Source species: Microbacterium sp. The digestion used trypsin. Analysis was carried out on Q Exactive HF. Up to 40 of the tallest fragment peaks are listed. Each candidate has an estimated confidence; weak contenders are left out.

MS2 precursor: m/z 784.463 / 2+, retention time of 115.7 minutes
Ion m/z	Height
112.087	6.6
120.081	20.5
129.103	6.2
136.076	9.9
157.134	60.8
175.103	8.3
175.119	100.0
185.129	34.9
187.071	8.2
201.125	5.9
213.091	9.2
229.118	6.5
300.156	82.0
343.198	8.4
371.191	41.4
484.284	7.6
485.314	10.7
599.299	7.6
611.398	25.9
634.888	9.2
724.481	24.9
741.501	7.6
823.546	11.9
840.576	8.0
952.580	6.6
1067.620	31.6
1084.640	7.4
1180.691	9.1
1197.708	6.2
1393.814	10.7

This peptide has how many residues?
Length: 14 residues.

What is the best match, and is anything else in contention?
ALDALDEVIALIRR
Confidence: firm
Alternative assignments: n/a

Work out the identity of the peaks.
112.087 is imm R-NH3; 157.134 is a(2); 175.119 is y(1); 185.129 is b(2); 187.071 is int DA; 201.125 is int LD-CO; 229.118 is int LD; 300.156 is b(3); 343.198 is a(4); 371.191 is b(4); 484.284 is b(5); 485.314 is y(8)++; 599.299 is b(6); 611.398 is y(5)-NH3; 634.888 is y(11)++; 724.481 is y(6)-NH3; 741.501 is y(6); 823.546 is y(7)-NH3; 840.576 is y(7); 952.580 is y(8)-NH3; 1067.620 is y(9)-NH3; 1084.640 is y(9); 1180.691 is y(10)-NH3; 1197.708 is y(10); 1393.814 is b(13)

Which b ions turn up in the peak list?
b2, b3, b4, b5, b6 and b13.

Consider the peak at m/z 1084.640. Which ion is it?
m/z 1084.640 corresponds to y(9), i.e. the last 9 residues (DEVIALIRR), charge 1+.

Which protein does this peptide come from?
DNA gyrase subunit A (gyrA, A0A4Y3QLX1, Microbacterium testaceum), residues 404 to 417; it is shared, with other genes numbering 1.

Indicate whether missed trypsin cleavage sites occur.
Yes, 1; the enzyme did not cut after R13.